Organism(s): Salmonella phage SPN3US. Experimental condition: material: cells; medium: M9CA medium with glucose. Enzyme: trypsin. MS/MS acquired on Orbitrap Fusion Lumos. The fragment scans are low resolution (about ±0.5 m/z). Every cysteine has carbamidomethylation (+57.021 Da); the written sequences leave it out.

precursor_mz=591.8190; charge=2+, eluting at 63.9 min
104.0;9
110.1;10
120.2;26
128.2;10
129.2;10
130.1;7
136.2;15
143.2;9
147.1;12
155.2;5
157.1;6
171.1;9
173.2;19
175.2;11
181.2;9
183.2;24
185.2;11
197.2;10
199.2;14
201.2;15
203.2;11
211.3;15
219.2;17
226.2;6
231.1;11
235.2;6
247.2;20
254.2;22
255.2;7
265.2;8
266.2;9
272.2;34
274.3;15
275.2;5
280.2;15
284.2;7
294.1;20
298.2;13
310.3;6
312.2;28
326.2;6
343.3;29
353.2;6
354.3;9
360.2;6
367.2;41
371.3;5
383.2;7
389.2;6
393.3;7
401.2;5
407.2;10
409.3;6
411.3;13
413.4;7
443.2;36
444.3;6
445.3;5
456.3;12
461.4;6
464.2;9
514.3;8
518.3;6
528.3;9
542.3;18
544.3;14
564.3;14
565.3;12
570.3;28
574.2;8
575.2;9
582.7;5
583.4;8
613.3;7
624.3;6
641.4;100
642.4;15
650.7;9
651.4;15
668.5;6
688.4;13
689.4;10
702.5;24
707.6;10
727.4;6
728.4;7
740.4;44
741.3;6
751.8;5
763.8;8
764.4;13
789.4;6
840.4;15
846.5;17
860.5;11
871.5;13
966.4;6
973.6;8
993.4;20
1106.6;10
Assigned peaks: y1 = 175.2; y2 = 272.2; y3 = 343.3; y4 = 456.3; y5 = 570.3; y6 = 641.4; y7 = 740.4; y8 = 871.5; b3 = 312.2; b4 = 443.2; b5 = 542.3; b6 = 613.3; b7 = 727.4; b8 = 840.4; y1-H2O = 157.1; y2-H2O = 254.2; y3-NH3 = 326.2; y6-NH3 = 624.3; b3-H2O = 294.1; a2 = 185.2; a3 = 284.2; a5 = 514.3; immonium M = 104.0; b4 M+1 = 444.3; y6 M+1 = 642.4; y7 M+1 = 741.3
Likeliest peptide: [Gln->pyro-Glu]-QTVMVANLAPR - confident, 99%
Error: +0.6 ppm | Matched intensity: 39% | Bonds covered: 8 of 10 | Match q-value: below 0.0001 | Measured neutral mass: 1181.623 Da